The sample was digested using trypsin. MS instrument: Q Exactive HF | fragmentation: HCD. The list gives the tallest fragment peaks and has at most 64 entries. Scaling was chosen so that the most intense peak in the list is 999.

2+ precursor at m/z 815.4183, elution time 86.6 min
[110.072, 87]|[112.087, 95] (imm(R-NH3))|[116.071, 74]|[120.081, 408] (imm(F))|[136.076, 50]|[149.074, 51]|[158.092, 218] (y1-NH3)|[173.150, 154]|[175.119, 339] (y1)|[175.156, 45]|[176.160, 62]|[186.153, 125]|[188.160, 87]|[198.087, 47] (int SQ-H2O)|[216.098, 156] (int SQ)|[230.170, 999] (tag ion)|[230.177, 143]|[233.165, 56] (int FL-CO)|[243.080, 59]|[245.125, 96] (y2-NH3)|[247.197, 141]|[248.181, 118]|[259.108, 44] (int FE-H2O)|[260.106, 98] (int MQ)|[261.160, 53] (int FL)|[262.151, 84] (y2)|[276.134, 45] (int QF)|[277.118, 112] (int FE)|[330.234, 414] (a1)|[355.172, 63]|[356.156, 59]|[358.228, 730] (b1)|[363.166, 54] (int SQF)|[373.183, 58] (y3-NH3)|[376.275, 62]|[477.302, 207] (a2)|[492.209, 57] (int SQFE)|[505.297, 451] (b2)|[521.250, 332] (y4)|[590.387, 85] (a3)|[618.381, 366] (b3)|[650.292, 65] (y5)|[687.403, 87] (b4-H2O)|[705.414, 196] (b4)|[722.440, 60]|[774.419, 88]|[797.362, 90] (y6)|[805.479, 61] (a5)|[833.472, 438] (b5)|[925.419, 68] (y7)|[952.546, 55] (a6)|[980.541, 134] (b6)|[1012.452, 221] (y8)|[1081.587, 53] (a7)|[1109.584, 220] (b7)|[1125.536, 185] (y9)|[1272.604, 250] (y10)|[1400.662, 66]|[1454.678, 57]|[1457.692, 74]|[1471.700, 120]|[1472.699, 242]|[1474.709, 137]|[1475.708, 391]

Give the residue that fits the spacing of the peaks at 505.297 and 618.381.
The residue matching the gap of 113.084 is leucine or isoleucine (L/I), residue mass 113.084.

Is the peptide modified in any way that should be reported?
Yes, this peptide carries a TMT 6/10/11-plex tag on the N-terminus.

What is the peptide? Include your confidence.
[+229.1629]-QFLSQFEMQSR
Conf.: very high, 99%
Alternatives: none

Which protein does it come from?
Cleavage and polyadenylation specificity factor subunit 6 (CPSF6, Q16630), residues 162 to 172.

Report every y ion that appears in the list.
y1, y2, y4, y5, y6, y7, y8, y9 and y10.